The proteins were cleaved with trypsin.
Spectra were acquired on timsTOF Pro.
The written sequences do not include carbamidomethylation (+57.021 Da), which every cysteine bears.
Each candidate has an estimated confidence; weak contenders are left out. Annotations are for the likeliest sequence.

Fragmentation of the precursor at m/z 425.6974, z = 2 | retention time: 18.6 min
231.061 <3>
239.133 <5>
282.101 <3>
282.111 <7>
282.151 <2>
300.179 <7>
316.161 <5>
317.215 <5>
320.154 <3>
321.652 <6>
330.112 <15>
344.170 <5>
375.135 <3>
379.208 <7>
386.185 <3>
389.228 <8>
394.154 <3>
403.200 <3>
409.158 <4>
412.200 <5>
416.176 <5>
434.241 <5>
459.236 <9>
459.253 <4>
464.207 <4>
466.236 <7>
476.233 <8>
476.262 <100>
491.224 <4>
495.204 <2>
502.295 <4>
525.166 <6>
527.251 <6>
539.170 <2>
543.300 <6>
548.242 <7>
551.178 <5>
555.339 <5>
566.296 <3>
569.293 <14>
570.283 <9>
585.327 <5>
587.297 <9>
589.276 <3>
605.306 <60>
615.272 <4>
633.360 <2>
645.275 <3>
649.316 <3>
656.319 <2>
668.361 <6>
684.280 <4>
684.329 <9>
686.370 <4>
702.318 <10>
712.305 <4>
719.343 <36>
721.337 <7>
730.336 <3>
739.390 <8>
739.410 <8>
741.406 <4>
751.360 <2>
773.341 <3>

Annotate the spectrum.
379.208,y3
476.262,y4
605.306,y5
719.343,y6
375.135,b3
459.236,y4-NH3
587.297,y5-H2O
702.318,y6-NH3

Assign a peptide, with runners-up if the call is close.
{"MNEPGFR": "95%"}

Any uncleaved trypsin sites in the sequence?
It has none.